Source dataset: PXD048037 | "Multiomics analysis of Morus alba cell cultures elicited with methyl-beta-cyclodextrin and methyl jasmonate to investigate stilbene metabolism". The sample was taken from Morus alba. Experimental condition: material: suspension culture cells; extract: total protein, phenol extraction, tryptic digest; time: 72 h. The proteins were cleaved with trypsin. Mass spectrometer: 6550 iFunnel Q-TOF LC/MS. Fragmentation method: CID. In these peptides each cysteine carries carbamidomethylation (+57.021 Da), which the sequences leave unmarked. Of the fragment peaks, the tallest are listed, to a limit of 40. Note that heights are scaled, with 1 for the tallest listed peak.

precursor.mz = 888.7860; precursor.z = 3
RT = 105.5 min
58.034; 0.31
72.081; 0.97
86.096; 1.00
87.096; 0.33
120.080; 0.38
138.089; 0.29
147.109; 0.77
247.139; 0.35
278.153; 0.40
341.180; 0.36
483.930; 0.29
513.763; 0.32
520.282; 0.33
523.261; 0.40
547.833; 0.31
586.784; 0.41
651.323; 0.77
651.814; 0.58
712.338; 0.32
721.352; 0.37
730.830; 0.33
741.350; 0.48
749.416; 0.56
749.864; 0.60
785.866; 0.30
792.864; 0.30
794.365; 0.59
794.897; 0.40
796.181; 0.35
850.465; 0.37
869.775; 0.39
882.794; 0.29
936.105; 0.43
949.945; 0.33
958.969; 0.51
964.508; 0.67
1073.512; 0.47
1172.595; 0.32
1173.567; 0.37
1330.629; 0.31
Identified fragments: 147.109 y(1) +K | 278.153 y(2) +M | 749.416 y(7) | 850.465 y(8) +T | 964.508 y(9) +N | 1073.512 b(10) | 1172.595 b(11) +V | 586.784 b(11)^2 | 651.323 b(12)^2 +E | 794.365 b(16)^2 | 721.352 b(14)-H2O^2 | 749.864 b(15)-H2O^2 | 949.945 b(19)-NH3^2 | 882.794 parent-H2O^3 | 72.081 immonium V | 86.096 immonium L/I | 120.080 immonium F
Top hit: FEALAAHDAFVEASGALNTVATSLMK
Reliability: 0.90
Modifications: none | Chemical formula: C118H186N30O38S | Precursor error: +3.6 ppm | Bonds covered: 9 of 25 | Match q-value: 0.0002 | Protein: fumarate hydratase (L484_007482, W9RTY2) | Protein positions: 295-320 | Neutral mass: 2663.336 Da | Residues whose order the peaks leave open: F1-F10, A13-A16, V20-L24